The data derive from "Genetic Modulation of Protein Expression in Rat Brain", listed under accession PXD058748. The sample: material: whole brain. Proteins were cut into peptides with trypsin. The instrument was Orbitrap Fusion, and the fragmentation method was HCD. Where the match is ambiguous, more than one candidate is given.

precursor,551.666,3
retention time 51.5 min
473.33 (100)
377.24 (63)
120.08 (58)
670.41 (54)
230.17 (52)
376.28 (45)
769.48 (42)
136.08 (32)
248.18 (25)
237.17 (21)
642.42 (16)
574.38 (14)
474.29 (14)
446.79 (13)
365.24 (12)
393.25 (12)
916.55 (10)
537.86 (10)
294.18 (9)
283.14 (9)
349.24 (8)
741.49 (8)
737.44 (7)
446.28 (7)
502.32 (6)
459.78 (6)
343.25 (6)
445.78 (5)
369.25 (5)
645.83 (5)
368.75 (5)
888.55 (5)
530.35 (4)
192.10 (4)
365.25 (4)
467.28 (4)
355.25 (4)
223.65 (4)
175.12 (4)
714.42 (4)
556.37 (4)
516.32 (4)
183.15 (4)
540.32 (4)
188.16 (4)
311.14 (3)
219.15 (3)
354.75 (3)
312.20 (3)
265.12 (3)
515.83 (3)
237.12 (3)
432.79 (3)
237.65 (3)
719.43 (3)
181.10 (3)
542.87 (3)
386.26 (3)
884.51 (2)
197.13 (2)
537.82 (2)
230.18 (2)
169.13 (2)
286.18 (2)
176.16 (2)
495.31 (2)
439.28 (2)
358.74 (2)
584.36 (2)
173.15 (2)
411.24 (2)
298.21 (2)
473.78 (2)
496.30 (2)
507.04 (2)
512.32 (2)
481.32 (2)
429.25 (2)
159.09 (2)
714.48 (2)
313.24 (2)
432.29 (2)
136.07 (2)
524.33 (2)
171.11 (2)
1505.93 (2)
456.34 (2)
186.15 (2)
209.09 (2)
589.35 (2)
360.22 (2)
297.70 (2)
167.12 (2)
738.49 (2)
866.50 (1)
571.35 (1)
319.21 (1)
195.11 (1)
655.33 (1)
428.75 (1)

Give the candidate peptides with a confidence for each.
(tmt)-FPPVVFYTPK(tmt)
Conf.: 0.99

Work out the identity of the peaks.
376.28 = y1, 473.33 = y2, 237.17 = y2^2, 574.38 = y3, 737.44 = y4, 884.51 = y5, 377.24 = b1, 474.29 = b2, 571.35 = b3, 670.41 = b4, 769.48 = b5, 916.55 = b6, 556.37 = y3-H2O, 719.43 = y4-H2O, 360.22 = y4-H2O^2, 866.50 = y5-H2O, 349.24 = a1, 642.42 = a4, 741.49 = a5, 888.55 = a6, 167.12 = PP-CO internal, 169.13 = PV-CO internal, 195.11 = PP internal, 197.13 = PV internal, 237.12 = YT-CO internal, 265.12 = YT internal, 283.14 = FY-CO internal, 294.18 = PPV internal, 311.14 = FY internal, 393.25 = PPVV internal, 540.32 = PPVVF internal, 120.08 = imm F, 136.08 = imm Y, 230.17 = intact tag